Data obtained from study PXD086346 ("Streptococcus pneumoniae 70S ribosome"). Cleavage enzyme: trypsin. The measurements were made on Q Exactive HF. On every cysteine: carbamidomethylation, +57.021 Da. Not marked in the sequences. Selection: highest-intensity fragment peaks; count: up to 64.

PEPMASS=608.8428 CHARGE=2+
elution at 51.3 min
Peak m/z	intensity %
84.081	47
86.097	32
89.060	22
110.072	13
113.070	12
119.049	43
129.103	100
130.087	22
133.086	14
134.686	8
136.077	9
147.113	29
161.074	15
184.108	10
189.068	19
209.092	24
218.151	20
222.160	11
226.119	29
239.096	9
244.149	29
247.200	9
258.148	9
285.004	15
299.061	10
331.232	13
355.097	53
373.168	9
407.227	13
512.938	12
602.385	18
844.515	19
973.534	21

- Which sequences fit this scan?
  DKEEIGTILAK
Match confidence: 0.99

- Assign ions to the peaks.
  147.11  y1
218.15  y2
331.23  y3
602.39  y6
844.52  y8
373.17  b3
129.10  y1-H2O
130.09  y1-NH3
226.12  b2-H2O
84.08  imm K-NH3
86.10  imm L/I

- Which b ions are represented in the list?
  b3.